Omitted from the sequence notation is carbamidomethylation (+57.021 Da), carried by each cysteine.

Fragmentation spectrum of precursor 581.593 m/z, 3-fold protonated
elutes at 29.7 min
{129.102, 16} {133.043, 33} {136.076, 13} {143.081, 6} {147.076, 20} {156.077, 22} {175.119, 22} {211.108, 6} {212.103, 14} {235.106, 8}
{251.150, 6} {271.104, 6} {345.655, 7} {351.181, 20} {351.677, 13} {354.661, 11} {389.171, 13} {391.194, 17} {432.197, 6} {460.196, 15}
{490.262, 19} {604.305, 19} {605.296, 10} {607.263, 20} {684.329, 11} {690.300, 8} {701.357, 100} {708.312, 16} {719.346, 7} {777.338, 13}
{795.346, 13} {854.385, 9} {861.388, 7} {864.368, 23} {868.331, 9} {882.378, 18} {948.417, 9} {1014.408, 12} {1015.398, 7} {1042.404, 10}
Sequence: [+43.0058]-RMEFTSSCPNVSER
Conf.: 85%
Mods: carbamylation on the N-terminus
Formula: C69H111N23O26S2
Monoisotopic mass: 1741.7512 Da
Matched intensity: 76%
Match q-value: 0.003
Protein: Beta-crystallin A3 (CRYBA1, P05813)
Residues: 45-58
Taxon: Homo sapiens
Neutral mass: 1741.757 Da
Residues the ladder does not order: R1-E3, S12-E13
Interpreted peaks: 701.357 [y6]; 133.043 [immonium C(cam)]; 864.368 [b7-H2O]; 175.119 [y1]; 607.263 [b4]; 351.181 [y6²⁺]; 604.305 [y5]; 490.262 [y4]; 882.378 [b7]; 391.194 [y3]; 708.312 [b5]; 460.196 [b3]; 212.103 [int(PN)]; 389.171 [b6-H2O²⁺]; 777.338 [b6-H2O]; 795.346 [b6]; 1014.408 [a8]; 354.661 [b5²⁺]; 684.329 [y6-NH3]; 1042.404 [b8]; 854.385 [a7]; 948.417 [y8]; 690.300 [b5-H2O]; 861.388 [y7]; 345.655 [b5-H2O²⁺]; 432.197 [a3]

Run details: Sample organism: Homo sapiens. Conditions of this sample: material: lens fiber cells; extract: urea-insoluble fraction; lens region: outer nucleus. Proteolytic enzyme: trypsin. Instrument used: Q Exactive. Fragmentation used: HCD.